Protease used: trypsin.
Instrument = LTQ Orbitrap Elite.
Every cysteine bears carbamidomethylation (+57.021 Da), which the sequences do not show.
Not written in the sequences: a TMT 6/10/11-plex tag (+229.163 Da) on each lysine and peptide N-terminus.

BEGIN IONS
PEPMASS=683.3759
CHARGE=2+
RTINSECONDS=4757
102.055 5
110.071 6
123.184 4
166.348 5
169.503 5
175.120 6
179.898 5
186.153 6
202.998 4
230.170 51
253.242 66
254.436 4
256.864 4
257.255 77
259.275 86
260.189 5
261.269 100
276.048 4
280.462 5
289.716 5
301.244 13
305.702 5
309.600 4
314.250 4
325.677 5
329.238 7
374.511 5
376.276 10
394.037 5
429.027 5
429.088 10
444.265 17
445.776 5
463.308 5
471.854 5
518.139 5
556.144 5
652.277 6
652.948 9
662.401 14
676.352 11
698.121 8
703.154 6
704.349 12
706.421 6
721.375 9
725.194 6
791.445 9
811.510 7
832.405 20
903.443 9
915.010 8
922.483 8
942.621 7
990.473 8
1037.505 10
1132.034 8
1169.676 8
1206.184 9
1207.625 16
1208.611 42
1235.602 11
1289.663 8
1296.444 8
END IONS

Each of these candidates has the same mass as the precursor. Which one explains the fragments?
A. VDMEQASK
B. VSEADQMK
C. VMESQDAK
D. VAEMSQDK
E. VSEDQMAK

Chosen: A (VDMEQASK).

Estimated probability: 0.99
Matched peaks: immonium E at 102.055, tag ion at 230.170, a1 at 301.244, b1 at 329.238, y1 at 376.276, b2 at 444.265, y2 at 463.308, y4 at 662.401, a4 at 676.352, b4 at 704.349, y5 at 791.445, b5 at 832.405, b6 at 903.443, y6 at 922.483, b7 at 990.473, y7 at 1037.505